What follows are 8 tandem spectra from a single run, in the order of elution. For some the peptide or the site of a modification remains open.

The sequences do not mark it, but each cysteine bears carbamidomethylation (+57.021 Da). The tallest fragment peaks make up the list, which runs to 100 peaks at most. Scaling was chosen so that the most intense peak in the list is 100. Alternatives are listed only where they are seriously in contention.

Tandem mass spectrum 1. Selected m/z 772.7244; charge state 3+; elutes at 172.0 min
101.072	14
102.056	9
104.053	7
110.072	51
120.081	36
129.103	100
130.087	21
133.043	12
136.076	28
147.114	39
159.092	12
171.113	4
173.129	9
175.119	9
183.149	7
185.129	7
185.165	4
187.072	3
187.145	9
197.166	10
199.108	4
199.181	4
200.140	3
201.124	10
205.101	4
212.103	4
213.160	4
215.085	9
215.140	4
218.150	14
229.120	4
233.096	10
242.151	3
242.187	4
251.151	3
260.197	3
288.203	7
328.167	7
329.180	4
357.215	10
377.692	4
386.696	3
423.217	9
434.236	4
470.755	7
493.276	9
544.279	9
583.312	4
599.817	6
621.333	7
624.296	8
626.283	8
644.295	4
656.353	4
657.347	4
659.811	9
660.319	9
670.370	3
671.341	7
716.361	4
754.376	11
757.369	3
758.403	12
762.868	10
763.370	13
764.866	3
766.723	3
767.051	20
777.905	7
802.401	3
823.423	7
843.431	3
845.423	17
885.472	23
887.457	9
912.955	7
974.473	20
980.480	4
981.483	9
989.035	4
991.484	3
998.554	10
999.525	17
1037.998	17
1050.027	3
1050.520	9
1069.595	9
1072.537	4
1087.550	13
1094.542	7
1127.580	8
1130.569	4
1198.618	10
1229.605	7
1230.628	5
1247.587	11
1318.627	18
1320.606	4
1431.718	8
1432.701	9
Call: KIDGQ(deam)QTIIACIESHQFQAK
ID confidence: likely
Competing matches: KIDGQQ(deam)TIIACIESHQFQAK, unlikely
Positional isomers that this scan does not fully resolve.
Measured neutral mass: 2315.151 Da
Matched peaks (top candidate):
147.114 y1
218.150 y2
493.276 y4
621.333 y5
758.403 y6
845.423 y7
423.217 y7++
974.473 y8
1087.550 y9
544.279 y9++
1247.587 y10
624.296 y10++
1318.627 y11
659.811 y11++
1431.718 y12
716.361 y12++
823.423 y14++
887.457 y15++
980.480 y17++
1037.998 y18++
1094.542 y19++
242.187 b2
357.215 b3
671.341 b6
386.696 b7++
885.472 b8
998.554 b9
1069.595 b10
1229.605 b11
1050.027 b18++
129.103 y1-H2O
130.087 y1-NH3
200.140 y2-H2O
201.124 y2-NH3
329.180 y3-NH3
199.108 b4-NH3++
754.376 b7-H2O
377.692 b7-H2O++
434.236 b8-H2O++
766.723 precursor-H2O+++
767.051 precursor-NH3+++
185.129 internal IA
187.072 internal GQ(deam)
187.145 internal TI-CO
215.140 internal TI
229.120 internal ID
101.072 immonium Q
102.056 immonium E
110.072 immonium H
120.081 immonium F
133.043 immonium C(cam)
660.319 y11++ isotope
Probably co-isolated: MTIAQSLEHSWIK/2 at m/z 772.41, with b2 233.096, y2 260.197, y5 670.370, y8 999.525, y9 1127.580, y10 1198.618

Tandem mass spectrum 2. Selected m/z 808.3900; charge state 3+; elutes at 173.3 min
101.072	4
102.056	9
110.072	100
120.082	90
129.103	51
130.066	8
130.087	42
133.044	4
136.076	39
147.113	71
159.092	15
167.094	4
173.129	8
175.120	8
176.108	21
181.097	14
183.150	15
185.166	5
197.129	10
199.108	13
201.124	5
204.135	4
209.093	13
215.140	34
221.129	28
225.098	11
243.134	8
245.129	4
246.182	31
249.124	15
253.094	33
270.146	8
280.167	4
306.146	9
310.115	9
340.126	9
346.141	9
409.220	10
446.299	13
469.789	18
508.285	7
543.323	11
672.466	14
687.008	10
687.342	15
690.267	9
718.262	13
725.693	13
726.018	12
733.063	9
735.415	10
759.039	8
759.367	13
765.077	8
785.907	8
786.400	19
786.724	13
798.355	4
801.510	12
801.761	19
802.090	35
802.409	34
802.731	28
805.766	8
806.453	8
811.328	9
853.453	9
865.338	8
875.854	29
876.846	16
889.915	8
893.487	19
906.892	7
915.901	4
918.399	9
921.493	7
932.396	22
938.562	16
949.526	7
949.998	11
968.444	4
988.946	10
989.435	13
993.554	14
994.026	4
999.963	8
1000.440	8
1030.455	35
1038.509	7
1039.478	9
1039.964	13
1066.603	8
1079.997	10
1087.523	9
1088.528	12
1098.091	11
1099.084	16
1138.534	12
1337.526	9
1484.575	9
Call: FTDCGHFQNTEFHELITVVK isolated at M+1
ID confidence: probable
PTMs: only the fixed ones; Monoisotopic mass: 2421.1423 Da; Explained intensity: 54%; Backbone bonds with an ion: 16 of 19; Measured neutral mass: 2422.148 Da (M+1 peak)
Matched peaks:
147.113 y1
246.182 y2
173.129 y3++
446.299 y4
672.466 y6
801.510 y7
938.562 y8
469.789 y8++
543.323 y9++
921.493 y15++
949.998 y16++
687.008 y17+++
1087.523 y18++
759.039 y19+++
249.124 b2
718.262 b6
865.338 b7
1337.526 b11
811.328 b13++
875.854 b14++
932.396 b15++
988.946 b16++
1138.534 b19++
129.103 y1-H2O
130.087 y1-NH3
215.140 y4-NH3++
346.141 b3-H2O
1030.455 b17-H2O++
1079.997 b18-H2O++
221.129 a2
690.267 a6
201.124 internal TV
243.134 internal EL
101.072 immonium Q
102.056 immonium E
110.072 immonium H
120.082 immonium F
133.044 immonium C(cam)
687.342 y17+++ isotope
759.367 y19+++ isotope

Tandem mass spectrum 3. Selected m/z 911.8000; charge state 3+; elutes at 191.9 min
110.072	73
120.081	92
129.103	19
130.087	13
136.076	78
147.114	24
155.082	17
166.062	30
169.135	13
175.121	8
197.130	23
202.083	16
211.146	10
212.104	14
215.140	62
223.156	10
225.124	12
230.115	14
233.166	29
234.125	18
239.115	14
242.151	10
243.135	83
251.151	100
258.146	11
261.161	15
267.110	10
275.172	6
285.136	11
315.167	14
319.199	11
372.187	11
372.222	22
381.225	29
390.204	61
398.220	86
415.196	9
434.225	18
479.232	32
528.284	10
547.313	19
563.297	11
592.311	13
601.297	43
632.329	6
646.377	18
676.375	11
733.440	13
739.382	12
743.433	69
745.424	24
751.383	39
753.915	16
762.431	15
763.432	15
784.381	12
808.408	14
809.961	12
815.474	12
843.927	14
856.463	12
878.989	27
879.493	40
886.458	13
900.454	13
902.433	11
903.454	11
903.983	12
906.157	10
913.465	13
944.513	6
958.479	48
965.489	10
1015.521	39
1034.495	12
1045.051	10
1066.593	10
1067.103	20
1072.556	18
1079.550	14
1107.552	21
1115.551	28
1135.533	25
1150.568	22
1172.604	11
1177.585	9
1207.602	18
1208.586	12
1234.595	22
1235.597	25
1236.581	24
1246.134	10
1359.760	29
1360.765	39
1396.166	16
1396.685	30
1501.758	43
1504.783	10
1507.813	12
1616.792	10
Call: EIFISNITQANPGIVTCLENHPHK isolated at M+1
ID confidence: probable
PTMs: only the fixed ones; Monoisotopic mass: 2731.3752 Da; Explained intensity: 34%; Backbone bonds with an ion: 13 of 23; Measured neutral mass: 2732.378 Da (M+1 peak)
Matched peaks:
147.114 y1
381.225 y3
632.329 y5
1034.495 y8
1135.533 y9
1234.595 y10
1501.758 y13
751.383 y13++
808.408 y14++
843.927 y15++
958.479 y17++
1115.551 y20++
243.135 b2
390.204 b3
129.103 y1-H2O
130.087 y1-NH3
225.124 b2-H2O
372.187 b3-H2O
215.140 a2
315.167 internal ISN
415.196 internal TQAN
110.072 immonium H
120.081 immonium F
1235.597 y10 isotope

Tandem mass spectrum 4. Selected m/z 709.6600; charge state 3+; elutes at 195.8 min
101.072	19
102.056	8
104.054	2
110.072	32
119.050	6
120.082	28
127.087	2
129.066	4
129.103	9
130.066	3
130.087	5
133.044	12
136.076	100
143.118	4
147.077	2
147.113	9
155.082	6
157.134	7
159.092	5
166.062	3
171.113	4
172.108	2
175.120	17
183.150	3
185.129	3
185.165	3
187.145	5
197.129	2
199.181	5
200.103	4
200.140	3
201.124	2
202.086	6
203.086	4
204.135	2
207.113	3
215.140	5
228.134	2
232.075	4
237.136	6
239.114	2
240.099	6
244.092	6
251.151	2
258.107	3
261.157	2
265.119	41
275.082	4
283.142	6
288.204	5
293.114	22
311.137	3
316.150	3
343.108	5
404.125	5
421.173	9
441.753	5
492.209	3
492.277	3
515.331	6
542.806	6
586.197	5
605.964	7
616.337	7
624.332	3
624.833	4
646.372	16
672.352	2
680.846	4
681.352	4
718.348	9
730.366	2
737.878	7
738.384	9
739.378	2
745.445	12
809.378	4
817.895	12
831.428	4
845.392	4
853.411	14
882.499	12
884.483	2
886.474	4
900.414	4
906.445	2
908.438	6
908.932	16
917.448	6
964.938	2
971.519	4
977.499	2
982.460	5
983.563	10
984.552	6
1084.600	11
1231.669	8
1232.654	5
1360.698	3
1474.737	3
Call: YEQACNEFTTHVMNLLR isolated at M+1
ID confidence: probable
PTMs: only the fixed ones; Monoisotopic mass: 2124.9721 Da; Explained intensity: 68%; Backbone bonds with an ion: 14 of 16; Measured neutral mass: 2125.958 Da (M+1 peak)
Matched peaks:
175.120 y1
288.204 y2
515.331 y4
646.372 y5
745.445 y6
882.499 y7
441.753 y7++
492.277 y8++
1084.600 y9
542.806 y9++
1231.669 y10
616.337 y10++
1360.698 y11
737.878 y12++
817.895 y13++
853.411 y14++
917.448 y15++
293.114 b2
421.173 b3
492.209 b4
809.378 y13-NH3++
908.438 y15-H2O++
908.932 y15-NH3++
265.119 a2
172.108 internal QA-CO
200.103 internal QA
200.140 internal NL-CO
228.134 internal NL
232.075 internal AC
237.136 internal HV
239.114 internal TH
240.099 internal EQ-H2O
244.092 internal NE
258.107 internal EQ
275.082 internal CN
404.125 internal CNE
101.072 immonium Q
102.056 immonium E
104.054 immonium M
110.072 immonium H
120.082 immonium F
133.044 immonium C(cam)
136.076 immonium Y
738.384 y12++ isotope

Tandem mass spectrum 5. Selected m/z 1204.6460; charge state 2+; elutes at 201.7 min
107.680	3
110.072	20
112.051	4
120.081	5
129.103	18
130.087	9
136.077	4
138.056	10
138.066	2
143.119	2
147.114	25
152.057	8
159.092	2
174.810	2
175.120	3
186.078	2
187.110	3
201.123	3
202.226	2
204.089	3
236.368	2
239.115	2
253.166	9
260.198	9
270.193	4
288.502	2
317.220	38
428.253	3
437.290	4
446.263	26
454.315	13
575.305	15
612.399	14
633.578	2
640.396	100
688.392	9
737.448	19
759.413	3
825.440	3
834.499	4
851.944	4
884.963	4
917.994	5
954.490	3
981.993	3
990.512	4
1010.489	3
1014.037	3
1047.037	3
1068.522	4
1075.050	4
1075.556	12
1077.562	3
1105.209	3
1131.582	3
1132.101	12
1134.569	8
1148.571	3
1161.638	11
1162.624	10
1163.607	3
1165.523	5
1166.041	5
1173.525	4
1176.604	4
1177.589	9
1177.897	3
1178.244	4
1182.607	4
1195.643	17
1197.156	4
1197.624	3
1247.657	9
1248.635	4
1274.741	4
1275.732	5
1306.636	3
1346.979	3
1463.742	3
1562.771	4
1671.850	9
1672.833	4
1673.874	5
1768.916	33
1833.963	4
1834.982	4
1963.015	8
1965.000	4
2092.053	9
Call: LRIAWPPPTELGSSGSALEEGIK
ID confidence: confident
PTMs: none; Monoisotopic mass: 2407.2747 Da; Explained intensity: 65%; Backbone bonds with an ion: 16 of 22; Measured neutral mass: 2407.277 Da
Matched peaks:
147.114 y1
260.198 y2
317.220 y3
446.263 y4
575.305 y5
688.392 y6
990.512 y10
1077.562 y11
1134.569 y12
1247.657 y13
1671.850 y17
1768.916 y18
884.963 y18++
270.193 b2
454.315 b4
640.396 b5
737.448 b6
834.499 b7
1161.638 b10
1274.741 b11
825.440 b16++
1963.015 b19
2092.053 b20
1075.050 b21++
1131.582 b22++
129.103 y1-H2O
130.087 y1-NH3
428.253 y4-H2O
253.166 b2-NH3
437.290 b4-NH3
851.944 b17-H2O++
612.399 a5
1195.643 precursor-H2O++
159.092 immonium W

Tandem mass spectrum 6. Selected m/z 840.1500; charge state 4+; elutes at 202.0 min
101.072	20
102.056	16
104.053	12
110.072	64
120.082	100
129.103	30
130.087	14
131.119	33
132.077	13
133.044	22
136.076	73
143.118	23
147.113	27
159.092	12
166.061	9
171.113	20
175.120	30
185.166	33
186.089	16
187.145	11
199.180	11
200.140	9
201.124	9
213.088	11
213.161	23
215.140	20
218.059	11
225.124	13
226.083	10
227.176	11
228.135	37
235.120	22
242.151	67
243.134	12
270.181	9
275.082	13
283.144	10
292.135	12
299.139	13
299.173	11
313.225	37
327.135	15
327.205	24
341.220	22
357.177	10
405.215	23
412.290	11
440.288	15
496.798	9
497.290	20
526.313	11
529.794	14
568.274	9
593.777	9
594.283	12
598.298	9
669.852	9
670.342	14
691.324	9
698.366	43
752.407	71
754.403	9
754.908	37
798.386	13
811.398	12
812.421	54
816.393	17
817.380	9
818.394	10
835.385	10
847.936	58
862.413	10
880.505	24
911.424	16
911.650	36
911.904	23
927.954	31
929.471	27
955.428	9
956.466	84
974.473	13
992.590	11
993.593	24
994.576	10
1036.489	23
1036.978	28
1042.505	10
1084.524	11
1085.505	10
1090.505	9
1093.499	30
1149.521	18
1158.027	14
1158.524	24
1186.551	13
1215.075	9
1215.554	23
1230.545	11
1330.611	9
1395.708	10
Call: LQYYFTLLENCGCADLGNCAIKPETHIR isolated at M+1
ID confidence: likely
Competing matches: LQYYFTLLEN(deam)CGCADLGNCAIKPETHIR, unlikely
The extra dalton could be deamidation or an isotope peak.
Measured neutral mass: 3356.571 Da (M+1 peak)
Matched peaks (top candidate):
175.120 y1
526.313 y4
752.407 y6
880.505 y7
993.593 y8
669.852 y11++
1395.708 y12
698.366 y12++
754.908 y13++
812.421 y14++
847.936 y15++
927.954 y16++
956.466 y17++
1036.489 y18++
691.324 y18+++
1093.499 y19++
1158.027 y20++
242.151 b2
405.215 b3
568.274 b4
816.393 b6
929.471 b7
1149.521 y20-NH3++
225.124 b2-NH3
798.386 b6-H2O
143.118 internal LG-CO
171.113 internal LG
187.145 internal TL-CO
199.180 internal LL-CO
215.140 internal TL
218.059 internal CG
227.176 internal LL
243.134 internal LE
275.082 internal NC
299.139 internal YY-CO
313.225 internal AIK
327.135 internal YY
357.177 internal LEN
101.072 immonium Q
102.056 immonium E
110.072 immonium H
120.082 immonium F
133.044 immonium C(cam)
136.076 immonium Y
1158.524 y20++ isotope

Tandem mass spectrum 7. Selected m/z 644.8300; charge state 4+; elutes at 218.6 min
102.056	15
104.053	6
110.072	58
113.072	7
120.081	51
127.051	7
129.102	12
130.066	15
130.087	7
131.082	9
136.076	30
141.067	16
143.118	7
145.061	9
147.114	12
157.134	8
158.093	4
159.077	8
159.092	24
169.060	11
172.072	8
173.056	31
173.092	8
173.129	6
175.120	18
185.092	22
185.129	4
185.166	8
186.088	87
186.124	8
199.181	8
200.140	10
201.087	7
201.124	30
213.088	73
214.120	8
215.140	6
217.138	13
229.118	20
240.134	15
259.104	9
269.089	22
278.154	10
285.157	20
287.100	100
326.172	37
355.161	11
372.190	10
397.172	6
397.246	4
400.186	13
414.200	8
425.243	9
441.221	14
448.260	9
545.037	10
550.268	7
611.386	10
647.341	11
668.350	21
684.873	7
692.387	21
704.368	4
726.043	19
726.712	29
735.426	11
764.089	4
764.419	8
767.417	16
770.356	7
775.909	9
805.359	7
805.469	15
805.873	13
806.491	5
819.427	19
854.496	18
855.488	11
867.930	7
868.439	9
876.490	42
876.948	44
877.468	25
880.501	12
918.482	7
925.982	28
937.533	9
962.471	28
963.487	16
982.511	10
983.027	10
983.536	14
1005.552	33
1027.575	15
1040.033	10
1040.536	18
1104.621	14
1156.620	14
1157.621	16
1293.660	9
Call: DGNLPDIVNSGSLHEFLVNLHER isolated at M+1
ID confidence: probable
PTMs: none; Monoisotopic mass: 2574.2827 Da; Explained intensity: 40%; Backbone bonds with an ion: 16 of 22; Measured neutral mass: 2575.291 Da (M+1 peak)
Matched peaks:
175.120 y1
441.221 y3
668.350 y5
767.417 y6
880.501 y7
1027.575 y8
1156.620 y9
1293.660 y10
647.341 y10++
775.909 y13++
819.427 y14++
925.982 y16++
982.511 y17++
1040.033 y18++
726.043 y19+++
173.056 b2
287.100 b3
400.186 b4
158.093 y1-NH3
867.930 y15-NH3++
269.089 b3-H2O
145.061 a2
259.104 a3
372.190 a4
285.157 internal GNL
326.172 internal LPD
425.243 internal PDIV
102.056 immonium E
110.072 immonium H
120.081 immonium F
868.439 y15-NH3++ isotope
1040.536 y18++ isotope
1157.621 y9 isotope

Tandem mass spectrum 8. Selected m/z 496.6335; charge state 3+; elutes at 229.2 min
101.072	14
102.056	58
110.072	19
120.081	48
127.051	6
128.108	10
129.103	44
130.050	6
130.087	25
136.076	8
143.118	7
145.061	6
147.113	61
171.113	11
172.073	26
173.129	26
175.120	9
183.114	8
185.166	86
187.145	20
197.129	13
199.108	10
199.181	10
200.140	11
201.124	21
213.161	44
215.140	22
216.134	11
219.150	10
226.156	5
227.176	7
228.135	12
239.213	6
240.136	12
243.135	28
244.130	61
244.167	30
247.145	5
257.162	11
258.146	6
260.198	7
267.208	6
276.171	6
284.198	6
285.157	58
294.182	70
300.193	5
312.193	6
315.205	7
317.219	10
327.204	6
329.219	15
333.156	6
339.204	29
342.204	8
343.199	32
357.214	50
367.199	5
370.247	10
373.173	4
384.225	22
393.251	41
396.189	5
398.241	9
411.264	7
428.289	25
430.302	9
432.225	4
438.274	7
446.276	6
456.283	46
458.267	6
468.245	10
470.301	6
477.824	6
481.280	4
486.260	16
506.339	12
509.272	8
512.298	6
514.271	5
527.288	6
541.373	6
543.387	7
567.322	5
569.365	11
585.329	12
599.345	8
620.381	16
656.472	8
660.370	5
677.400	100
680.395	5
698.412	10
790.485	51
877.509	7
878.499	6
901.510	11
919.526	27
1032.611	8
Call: VISGVLQ(deam)LGNIVFK
ID confidence: confident
PTMs: deamidation on Q7; Monoisotopic mass: 1486.8759 Da; Explained intensity: 71%; Backbone bonds with an ion: 12 of 13; Measured neutral mass: 1486.879 Da
Matched peaks:
147.113 y1
294.182 y2
393.251 y3
197.129 y3++
506.339 y4
620.381 y5
677.400 y6
339.204 y6++
790.485 y7
919.526 y8
1032.611 y9
213.161 b2
300.193 b3
357.214 b4
456.283 b5
569.365 b6
698.412 b7
129.103 y1-H2O
130.087 y1-NH3
276.171 y2-H2O
660.370 y6-NH3
438.274 b5-H2O
680.395 b7-H2O
185.166 a2
329.219 a4
428.289 a5
541.373 a6
127.051 internal SG-H2O
143.118 internal LG-CO
145.061 internal SG
171.113 internal LG
172.073 internal GN
173.129 internal IS-CO
183.114 internal IS-H2O
200.140 internal NI-CO
201.124 internal IS
215.140 internal LQ(deam)-CO
219.150 internal VF-CO
228.135 internal NI
240.136 internal ISG-H2O
243.135 internal LQ(deam)
244.130 internal SGV
247.145 internal VF
258.146 internal ISG
285.157 internal LGN
327.204 internal NIV
342.204 internal VLQ(deam)
384.225 internal GNIV
398.241 internal LGNI
120.081 immonium F

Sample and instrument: Taxonomy: Homo sapiens. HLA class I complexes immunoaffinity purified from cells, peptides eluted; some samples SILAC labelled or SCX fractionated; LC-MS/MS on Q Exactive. MS2 fragmentation method: HCD.